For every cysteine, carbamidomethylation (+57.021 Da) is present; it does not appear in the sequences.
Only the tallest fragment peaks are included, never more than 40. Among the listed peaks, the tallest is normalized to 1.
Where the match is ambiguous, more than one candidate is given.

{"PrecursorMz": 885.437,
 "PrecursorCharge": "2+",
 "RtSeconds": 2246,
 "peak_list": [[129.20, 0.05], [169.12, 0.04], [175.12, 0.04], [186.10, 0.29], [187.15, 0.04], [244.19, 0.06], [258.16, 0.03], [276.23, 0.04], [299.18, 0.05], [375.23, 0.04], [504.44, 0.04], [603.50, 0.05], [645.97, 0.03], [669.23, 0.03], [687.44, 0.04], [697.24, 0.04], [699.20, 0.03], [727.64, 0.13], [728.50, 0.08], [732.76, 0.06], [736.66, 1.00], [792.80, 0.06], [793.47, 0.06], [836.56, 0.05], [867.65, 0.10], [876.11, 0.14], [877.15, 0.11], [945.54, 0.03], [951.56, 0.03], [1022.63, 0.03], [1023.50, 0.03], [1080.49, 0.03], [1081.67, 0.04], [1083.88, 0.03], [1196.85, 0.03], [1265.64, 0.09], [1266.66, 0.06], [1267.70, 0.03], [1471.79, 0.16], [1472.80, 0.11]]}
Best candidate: GQIPGGNSNGDAVVEVEK (0.90)
Elemental formula: C73H120N22O29
Calculated mass: 1768.8592 Da
Matched intensity: 63%
Bonds covered: 7 of 17
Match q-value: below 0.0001
Precursor neutral mass: 1768.859 Da
Order taken from the database: G1-Q2, P4-N9, G10-V13, E17-K18
Matched peaks: y1-H2O at 129.20, b2-NH3 at 169.12, b2 at 186.10, y2-H2O at 258.16, y2 at 276.23, b3 at 299.18, y3 at 375.23, y4 at 504.44, y5 at 603.50, y15-H2O++ at 727.64, y15++ at 736.66, y9 at 945.54, b14 at 1266.66, b14 isotope at 1267.70, y15 at 1471.79, y15 isotope at 1472.80

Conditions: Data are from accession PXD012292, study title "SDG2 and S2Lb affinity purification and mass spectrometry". Organism: Arabidopsis thaliana. Affinity purification-mass spectrometry was used to identify proteins interacting with the Arabidopsis histone H3K4 methyltransferase SDG2 and the COMPASS-like subunit S2Lb. Immunoprecipitates from myc-SDG2 and S2Lb-GFP expressing seedlings were compared with wild-type seedling controls across biological replicates. Sample conditions: material: seedlings; time: 10 days old. The peptides come from proteins digested with trypsin. Acquisition was done on Orbitrap Fusion. Expect fragment mass errors of up to 0.5 m/z.